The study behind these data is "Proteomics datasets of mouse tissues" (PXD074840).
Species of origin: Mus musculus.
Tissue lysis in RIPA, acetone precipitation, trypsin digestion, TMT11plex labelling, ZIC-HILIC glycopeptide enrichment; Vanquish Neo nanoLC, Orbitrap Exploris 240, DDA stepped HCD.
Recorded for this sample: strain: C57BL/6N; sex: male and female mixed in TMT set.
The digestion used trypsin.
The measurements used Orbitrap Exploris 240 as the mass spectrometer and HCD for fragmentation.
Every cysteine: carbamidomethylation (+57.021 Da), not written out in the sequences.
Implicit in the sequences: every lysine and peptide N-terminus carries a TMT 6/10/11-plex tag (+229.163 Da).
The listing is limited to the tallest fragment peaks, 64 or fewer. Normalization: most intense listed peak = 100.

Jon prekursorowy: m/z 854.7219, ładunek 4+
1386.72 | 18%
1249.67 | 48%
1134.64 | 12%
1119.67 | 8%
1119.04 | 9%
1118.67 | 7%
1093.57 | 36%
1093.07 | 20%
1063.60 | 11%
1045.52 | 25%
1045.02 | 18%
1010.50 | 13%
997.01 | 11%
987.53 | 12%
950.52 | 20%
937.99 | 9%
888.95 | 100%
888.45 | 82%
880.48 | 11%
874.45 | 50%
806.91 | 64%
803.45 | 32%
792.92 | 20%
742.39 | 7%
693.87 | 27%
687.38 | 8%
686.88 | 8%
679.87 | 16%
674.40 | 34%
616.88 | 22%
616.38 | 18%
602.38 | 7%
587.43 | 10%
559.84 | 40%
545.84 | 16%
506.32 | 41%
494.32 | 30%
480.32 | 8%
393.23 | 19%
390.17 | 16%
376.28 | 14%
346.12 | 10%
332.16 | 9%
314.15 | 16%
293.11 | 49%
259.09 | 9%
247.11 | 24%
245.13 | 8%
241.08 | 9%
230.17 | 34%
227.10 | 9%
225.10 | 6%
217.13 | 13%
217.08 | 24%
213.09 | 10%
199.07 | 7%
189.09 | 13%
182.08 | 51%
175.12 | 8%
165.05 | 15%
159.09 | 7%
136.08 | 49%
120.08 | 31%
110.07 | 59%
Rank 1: KPTTTMIPDVDCLLWAIGRDPNSK (probable, 90%)
Calculated monoisotopic mass: 3414.8612 Da; Matched intensity: 20%; Backbone bonds with an ion: 7 of 23; Protein match: Glutathione reductase, mitochondrial (Gsr, P47791); Residues: 295-318; Organism: Mus musculus; Stretches of unproven order: P2-T5, P8-L14, W15-D20, P21-S23
Peak labels:
  159.09 immonium W
  230.17 cleaved tag
  376.28 y(1)
  494.32 b(5)++
  559.84 b(6)++
  587.43 b(1)
  616.38 b(7)++
  616.88 b(7)++ M+1
  674.40 y(4)
  686.88 y(10)++
  687.38 y(10)++ M+1
  1093.07 y(17)++
  1093.57 y(17)++ M+1
  1118.67 b(6)
  1119.67 b(6) M+1